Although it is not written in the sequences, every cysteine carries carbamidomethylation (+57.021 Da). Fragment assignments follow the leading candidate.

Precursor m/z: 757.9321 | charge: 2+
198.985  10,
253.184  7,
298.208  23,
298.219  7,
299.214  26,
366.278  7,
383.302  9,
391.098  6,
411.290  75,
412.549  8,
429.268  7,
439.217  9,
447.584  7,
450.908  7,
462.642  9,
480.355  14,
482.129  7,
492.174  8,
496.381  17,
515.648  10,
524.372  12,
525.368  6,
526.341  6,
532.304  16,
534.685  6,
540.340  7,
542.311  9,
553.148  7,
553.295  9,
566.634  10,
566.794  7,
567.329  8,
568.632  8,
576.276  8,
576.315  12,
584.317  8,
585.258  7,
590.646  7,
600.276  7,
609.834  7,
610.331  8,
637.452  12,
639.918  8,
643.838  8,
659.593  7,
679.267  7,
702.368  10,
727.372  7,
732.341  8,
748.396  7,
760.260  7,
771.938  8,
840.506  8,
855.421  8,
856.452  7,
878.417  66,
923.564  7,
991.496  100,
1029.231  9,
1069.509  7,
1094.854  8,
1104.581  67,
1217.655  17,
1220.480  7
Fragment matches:
878.417  y7
991.496  y8 +L
1104.581  y9 +L
1217.655  y10 +L
298.208  b3 +LAL
411.290  b4 +L
524.372  b5 +L
637.452  b6 +L
496.381  a5
Peptide: LALLLLDSTWLEK, 55%
Observed mass: 1513.850 Da

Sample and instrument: Experimental condition: organism: Macaca fascicularis; material: sperm. Digestion enzyme: trypsin. The measurements were made on timsTOF Pro.